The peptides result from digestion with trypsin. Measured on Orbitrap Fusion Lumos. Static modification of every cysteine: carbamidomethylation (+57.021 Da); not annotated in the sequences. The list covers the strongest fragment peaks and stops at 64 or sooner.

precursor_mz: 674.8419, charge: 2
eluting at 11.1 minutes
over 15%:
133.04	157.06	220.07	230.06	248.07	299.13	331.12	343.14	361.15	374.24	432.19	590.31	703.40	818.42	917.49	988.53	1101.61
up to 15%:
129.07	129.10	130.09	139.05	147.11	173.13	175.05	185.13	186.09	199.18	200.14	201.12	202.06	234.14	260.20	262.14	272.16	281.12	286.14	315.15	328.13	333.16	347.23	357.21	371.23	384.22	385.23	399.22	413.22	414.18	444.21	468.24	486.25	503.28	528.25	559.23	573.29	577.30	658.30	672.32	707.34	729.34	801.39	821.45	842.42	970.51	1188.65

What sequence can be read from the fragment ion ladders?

A precursor at m/z 674.8419 with charge 2+ means a neutral mass of 1347.669 Da.

y ladder, starting at 19.018 for water plus a proton, read from the C-terminus:
y1 147.11: +128.09 = K
y2 260.20: +113.09 = L/I
y3 374.24: +114.04 = N
y4 503.28: +129.04 = E
y5 590.31: +87.03 = S
y6 703.40: +113.09 = L/I
y7 818.42: +115.02 = D
y8 917.49: +99.07 = V
y9 988.53: +71.04 = A
y10 1101.61: +113.08 = L/I
y11 1188.65: +87.04 = S
Delta mass, final y ion to intact peptide (MH+): 160.03 = C(+57.02)

b ladder (N-terminus first), start = proton (1.007):
b2 248.07: +247.06 = a gap, perhaps C(+57.02) + S
b3 361.15: +113.08 = L/I
b4 432.19: +71.04 = A

Result: CSIAVDISENLK, 1347.670 Da (calculated). The mass differences alone cannot distinguish L from I.

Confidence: 99%
Annotated peaks:
y9	988.53
y7	818.42
b3-H2O	343.14
y8	917.49
b2	248.07
b3	361.15
y5	590.31
a2	220.07
b2-H2O	230.06
y6	703.40
y10	1101.61
y3	374.24
b4	432.19
a1	133.04
internal SEN	331.12
y4	503.28
y1	147.11
a3	333.16
internal AVD	286.14
internal IAVD	399.22
y3-NH3	357.21
internal SI	201.12
y1-H2O	129.10
y4-NH3	486.25
internal SI-CO	173.13
y5-NH3	573.29
y2	260.20
internal ISEN	444.21
internal IA	185.13
internal SIA	272.16
internal SIAV	371.23
y11	1188.65
y7-NH3	801.39
b4-H2O	414.18
y1-NH3	130.09